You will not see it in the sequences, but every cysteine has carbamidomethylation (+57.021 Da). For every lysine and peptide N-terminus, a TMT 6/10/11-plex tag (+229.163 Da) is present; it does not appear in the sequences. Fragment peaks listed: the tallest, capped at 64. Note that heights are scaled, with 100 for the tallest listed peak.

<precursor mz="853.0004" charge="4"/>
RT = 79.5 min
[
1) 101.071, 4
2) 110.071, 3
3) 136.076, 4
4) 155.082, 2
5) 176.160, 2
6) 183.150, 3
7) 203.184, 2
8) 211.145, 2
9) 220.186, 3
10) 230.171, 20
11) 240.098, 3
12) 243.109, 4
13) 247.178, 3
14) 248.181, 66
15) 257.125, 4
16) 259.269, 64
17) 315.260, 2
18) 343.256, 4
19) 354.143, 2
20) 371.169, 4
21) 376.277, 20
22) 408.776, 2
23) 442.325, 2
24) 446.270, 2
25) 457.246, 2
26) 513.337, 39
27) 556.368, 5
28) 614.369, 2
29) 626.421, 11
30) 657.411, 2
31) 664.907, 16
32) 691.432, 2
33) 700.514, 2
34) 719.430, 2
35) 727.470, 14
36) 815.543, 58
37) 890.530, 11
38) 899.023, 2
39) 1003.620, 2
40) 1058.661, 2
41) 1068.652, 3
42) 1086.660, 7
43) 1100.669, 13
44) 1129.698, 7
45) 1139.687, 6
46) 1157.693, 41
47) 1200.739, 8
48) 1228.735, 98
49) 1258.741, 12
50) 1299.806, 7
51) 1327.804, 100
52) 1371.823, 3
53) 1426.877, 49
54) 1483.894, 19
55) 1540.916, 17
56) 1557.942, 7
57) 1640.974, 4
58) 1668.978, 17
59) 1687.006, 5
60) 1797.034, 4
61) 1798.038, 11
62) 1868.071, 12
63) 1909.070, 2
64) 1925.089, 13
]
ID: LKDPSSAAVVGGQQAGLLTGPLYTIHK, high, 99%
PTMs: only the fixed ones | Formula: C146[13C]12H261N36[15N]3O43 | Error: -0.7 ppm | Matched intensity: 77% | Cleavages seen: 23 of 26 | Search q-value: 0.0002 | From protein: Putative cysteine ligase BshC (bshC, P55342) | Location: 79-105 | Protein's organism: Bacillus subtilis
Labelled peaks:
Q immonium: 101.071
H immonium: 110.071
Y immonium: 136.076
int. GP: 155.082
int. PL-CO: 183.150
int. PL: 211.145
tag ion: 230.171
int. GGQ: 243.109
int. QQ: 257.125
a1: 315.260
b1: 343.256
int. GGQQ: 371.169
y1: 376.277
y2: 513.337
y3: 626.421
b2: 700.514
y4: 727.470
b3: 815.543
y5: 890.530
b14++: 899.023
y6: 1003.620
a6: 1058.661
b6-H2O: 1068.652
b6: 1086.660
y7: 1100.669
a7: 1129.698
b7-H2O: 1139.687
b7: 1157.693
a8: 1200.739
b8: 1228.735
y9: 1258.741
a9: 1299.806
b9: 1327.804
y10: 1371.823
b10: 1426.877
b11: 1483.894
b12: 1540.916
a13: 1640.974
b13: 1668.978
b14: 1797.034
b15: 1868.071
y16-NH3: 1909.070
b16: 1925.089

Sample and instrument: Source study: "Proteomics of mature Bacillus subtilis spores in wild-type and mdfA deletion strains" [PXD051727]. The sample was obtained from Bacillus subtilis PY79. Experimental condition: strain: PY79; material: mature spores; extract: high pH reversed-phase peptide fraction; fraction: 8. Proteins were cut into peptides with trypsin. MS/MS acquired on Orbitrap Fusion.